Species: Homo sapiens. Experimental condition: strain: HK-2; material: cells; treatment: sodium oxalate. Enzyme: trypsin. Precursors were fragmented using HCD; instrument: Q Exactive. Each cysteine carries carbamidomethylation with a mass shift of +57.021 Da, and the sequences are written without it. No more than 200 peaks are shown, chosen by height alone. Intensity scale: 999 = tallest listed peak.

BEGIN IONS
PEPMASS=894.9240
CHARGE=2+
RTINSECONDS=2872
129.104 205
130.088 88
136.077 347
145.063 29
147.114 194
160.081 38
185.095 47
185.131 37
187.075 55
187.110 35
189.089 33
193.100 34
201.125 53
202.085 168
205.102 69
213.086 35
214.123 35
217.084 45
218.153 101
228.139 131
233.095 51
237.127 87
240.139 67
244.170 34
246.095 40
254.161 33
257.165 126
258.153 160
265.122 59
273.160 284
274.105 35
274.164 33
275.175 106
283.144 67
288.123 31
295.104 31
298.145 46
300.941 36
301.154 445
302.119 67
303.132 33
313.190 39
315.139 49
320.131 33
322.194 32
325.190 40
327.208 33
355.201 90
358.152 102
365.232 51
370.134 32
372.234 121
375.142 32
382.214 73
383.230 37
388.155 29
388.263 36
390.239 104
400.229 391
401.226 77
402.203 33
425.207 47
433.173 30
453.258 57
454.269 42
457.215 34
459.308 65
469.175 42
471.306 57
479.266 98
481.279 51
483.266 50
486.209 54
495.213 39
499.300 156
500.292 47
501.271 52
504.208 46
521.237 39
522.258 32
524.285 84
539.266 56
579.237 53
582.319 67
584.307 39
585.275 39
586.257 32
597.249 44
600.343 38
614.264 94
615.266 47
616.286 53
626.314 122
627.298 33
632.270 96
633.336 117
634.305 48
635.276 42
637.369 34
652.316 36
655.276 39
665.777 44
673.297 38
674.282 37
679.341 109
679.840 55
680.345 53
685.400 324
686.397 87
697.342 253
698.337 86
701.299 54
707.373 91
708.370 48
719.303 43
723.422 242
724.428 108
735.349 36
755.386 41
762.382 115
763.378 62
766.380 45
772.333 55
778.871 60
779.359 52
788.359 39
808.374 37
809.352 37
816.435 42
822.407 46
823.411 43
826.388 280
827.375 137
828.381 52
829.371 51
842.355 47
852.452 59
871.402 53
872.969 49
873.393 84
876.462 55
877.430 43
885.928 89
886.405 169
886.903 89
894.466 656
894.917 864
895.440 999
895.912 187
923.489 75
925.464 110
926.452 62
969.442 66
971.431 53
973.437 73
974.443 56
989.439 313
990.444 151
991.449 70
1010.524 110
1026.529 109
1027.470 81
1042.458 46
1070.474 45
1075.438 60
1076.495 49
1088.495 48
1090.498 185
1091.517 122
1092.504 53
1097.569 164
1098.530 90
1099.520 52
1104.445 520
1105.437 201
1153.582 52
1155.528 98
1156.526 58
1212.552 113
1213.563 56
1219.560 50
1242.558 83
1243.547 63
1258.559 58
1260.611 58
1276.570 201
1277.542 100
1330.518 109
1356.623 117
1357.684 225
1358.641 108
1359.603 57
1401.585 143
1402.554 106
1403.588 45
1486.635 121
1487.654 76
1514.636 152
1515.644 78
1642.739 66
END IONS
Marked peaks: 147.114: y1 +K, 390.239: y4 +SGV, 723.422: y7 +PHV, 852.452: y8 +E, 923.489: y9 +A, 1010.524: y10 +S, 1097.569: y11 +S, 1260.611: y12 +Y, 1357.684: y13 +P, 679.341: y13^2, 145.063: b2 +GS, 202.085: b3 +G, 1486.635: b15, 772.333: b16^2 +G, 1642.739: b17 +V, 129.104: y1-H2O, 130.088: y1-NH3, 372.234: y4-H2O, 471.306: y5-H2O, 453.258: y9-H2O^2, 886.405: precursor-NH3^2, 894.917: precursor^2, 136.077: Y immonium, 679.840: y13^2 13C, 680.345: y13^2 13C2, 724.428: y7 13C, 886.903: precursor-NH3^2 13C
Leading candidate: GSGDDPYSSAEPHVSGVK
Reliability: highly likely
PTMs: none; Chemical formula: C75H113N21O30; Calculated monoisotopic mass: 1787.7962 Da; Error: +20.8 ppm; Share of listed intensity explained: 21%; Bonds covered: 13 of 17; Stretches of unproven order: G1-S2, P12-V14